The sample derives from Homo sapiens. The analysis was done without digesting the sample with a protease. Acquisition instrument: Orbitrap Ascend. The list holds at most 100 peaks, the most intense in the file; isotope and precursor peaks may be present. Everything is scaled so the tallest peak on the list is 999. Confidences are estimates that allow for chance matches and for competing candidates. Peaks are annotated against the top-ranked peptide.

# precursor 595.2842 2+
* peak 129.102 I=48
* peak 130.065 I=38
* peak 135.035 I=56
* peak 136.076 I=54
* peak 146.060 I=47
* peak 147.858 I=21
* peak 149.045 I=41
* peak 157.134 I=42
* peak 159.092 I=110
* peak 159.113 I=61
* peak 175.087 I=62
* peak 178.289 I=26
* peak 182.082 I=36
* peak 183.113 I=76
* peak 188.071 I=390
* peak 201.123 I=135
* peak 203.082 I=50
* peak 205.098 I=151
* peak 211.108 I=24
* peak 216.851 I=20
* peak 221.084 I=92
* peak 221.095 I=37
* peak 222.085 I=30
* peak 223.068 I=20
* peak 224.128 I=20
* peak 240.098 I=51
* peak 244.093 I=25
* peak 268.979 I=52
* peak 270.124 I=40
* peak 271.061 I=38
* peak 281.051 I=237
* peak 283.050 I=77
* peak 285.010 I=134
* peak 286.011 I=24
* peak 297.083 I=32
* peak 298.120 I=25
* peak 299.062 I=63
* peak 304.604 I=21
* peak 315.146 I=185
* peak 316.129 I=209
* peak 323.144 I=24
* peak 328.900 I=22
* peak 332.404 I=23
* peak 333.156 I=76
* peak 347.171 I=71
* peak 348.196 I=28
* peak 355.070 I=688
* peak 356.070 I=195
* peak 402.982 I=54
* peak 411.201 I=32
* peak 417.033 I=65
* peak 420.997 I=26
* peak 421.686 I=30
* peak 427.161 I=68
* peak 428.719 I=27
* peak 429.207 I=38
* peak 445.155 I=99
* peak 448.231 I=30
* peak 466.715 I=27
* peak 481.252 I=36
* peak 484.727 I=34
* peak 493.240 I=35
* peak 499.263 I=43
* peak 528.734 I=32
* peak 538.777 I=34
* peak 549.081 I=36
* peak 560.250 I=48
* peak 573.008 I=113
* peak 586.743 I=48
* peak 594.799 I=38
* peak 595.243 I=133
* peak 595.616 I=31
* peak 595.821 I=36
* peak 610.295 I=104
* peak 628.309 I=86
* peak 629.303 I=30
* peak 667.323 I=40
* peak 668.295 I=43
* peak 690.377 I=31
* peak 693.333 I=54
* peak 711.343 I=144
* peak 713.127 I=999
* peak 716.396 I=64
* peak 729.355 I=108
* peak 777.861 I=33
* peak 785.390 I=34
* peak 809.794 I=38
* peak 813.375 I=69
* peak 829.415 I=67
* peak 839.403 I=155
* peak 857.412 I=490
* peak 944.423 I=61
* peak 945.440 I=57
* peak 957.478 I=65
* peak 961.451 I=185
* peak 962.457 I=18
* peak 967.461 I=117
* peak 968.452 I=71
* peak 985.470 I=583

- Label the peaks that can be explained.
  159.092,immonium W
201.123,a_2
205.098,y_1
211.108,b_2-H2O
315.146,y_2-H2O
316.129,y_2-NH3
333.156,y_2
429.207,b_7++
481.252,b_4-H2O
484.727,b_8-NH3++
493.240,b_8++
499.263,b_4
610.295,b_5-H2O
628.309,b_5
711.343,b_6-H2O
729.355,b_6
829.415,a_7
839.403,b_7-H2O
857.412,b_7
944.423,y_7-NH3
957.478,a_8
961.451,y_7
962.457,y_7 M+1
967.461,b_8-H2O
968.452,b_8-NH3
985.470,b_8

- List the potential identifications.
  EVNRETQQW
Assignment confidence: almost certain

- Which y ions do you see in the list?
  y1, y2 and y7.